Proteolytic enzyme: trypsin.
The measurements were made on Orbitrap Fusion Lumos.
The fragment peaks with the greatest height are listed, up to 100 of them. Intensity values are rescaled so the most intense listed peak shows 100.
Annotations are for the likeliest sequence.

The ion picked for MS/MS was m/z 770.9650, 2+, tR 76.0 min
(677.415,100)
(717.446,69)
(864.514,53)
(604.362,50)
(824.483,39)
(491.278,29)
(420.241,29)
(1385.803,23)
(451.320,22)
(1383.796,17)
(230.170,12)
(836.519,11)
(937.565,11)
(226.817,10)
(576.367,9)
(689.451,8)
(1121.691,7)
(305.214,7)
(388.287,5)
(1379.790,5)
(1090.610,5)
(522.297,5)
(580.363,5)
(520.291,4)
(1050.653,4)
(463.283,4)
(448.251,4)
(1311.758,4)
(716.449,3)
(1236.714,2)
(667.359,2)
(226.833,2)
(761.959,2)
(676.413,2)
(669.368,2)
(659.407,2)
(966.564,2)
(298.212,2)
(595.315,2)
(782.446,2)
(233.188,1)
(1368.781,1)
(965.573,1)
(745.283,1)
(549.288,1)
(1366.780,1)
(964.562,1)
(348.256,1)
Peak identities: {"y1 +K[TMTpro]": 451.320, "y2 +E": 580.363, "y3 +P": 677.415, "y4 +F": 824.483, "y5 +L": 937.565, "y6 +L": 1050.653, "y7 +A": 1121.691, "b1 +[TMTpro]-D": 420.241, "b2 +A": 491.278, "b3 +L": 604.362, "b4 +L": 717.446, "b5 +F": 864.514, "b7 +PE": 1090.610, "y3-H2O": 659.407, "a2": 463.283, "a3": 576.367, "a4": 689.451, "a5": 836.519, "p-H2O 2+": 761.959, "ALL internal": 298.212, "tag ion": 305.214}
Putative peptide: [TMTpro]-DALLFPEK[TMTpro]
Assignment confidence: 99%
Formula: C60[13C]14H119N11[15N]4O19
Explained intensity: 80%
Bond coverage: 7 of 7
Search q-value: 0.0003
Observed mass: 1539.915 Da
Residues whose order the peaks leave open: none